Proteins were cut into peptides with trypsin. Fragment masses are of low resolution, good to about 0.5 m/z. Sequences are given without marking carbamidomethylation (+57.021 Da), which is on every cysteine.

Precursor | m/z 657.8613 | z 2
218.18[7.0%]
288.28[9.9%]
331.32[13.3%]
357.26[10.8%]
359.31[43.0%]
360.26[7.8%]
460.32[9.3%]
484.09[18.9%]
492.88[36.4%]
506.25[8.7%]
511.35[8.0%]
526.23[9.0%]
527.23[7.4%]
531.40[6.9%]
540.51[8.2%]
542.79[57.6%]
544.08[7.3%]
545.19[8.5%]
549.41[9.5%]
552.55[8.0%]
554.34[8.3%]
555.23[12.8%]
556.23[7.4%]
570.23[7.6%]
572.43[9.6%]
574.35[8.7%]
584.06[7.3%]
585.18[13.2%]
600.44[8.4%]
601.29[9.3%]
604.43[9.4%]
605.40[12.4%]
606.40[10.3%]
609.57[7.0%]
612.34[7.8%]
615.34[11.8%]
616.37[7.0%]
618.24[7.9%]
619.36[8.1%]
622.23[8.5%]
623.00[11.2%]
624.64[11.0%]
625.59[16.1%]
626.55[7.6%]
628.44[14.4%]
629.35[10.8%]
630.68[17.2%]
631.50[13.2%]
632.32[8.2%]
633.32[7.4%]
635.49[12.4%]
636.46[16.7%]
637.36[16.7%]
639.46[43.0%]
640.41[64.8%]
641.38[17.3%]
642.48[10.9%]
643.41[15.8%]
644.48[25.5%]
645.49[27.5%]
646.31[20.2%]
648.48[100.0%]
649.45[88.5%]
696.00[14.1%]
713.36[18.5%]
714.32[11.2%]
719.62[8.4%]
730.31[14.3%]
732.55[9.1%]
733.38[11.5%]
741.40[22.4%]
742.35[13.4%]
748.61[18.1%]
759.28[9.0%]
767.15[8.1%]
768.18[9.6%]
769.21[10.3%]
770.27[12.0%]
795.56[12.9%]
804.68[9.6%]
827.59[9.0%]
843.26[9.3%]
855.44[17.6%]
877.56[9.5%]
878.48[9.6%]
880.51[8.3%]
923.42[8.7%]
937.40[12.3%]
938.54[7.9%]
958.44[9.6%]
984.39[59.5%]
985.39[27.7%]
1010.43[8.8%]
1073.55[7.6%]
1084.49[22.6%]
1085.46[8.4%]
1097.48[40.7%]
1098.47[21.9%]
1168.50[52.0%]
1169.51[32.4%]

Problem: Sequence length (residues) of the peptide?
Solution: Its length is 11 residues.

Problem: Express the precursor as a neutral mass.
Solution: The m/z less the proton mass (1.00728), all multiplied by 2, is 1313.708 Da.

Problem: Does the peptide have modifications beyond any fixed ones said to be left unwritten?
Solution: The answer is no.

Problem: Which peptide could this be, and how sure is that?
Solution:
1) RLSPTWNELAK 0.99

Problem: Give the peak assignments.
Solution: y2 at 218.18 | b3 at 357.26 | y4 at 460.32 | b8 2+ at 492.88 | b5 at 555.23 | y5 at 574.35 | parent-H2O 2+ at 648.48 | b6 at 741.40 | b7 at 855.44 | y8 at 958.44 | b8 at 984.39 | b8 iso1 at 985.39 | b9 at 1097.48 | b9 iso1 at 1098.47 | b10 at 1168.50 | b10 iso1 at 1169.51

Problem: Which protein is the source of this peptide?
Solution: Thioredoxin domain-containing protein (A0A8W8N7I4), residues 57 to 67; number of other genes with the same peptide: 1.

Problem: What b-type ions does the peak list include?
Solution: b3, b5, b6, b7, b8, b9 and b10.

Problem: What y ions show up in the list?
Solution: y2, y4, y5 and y8.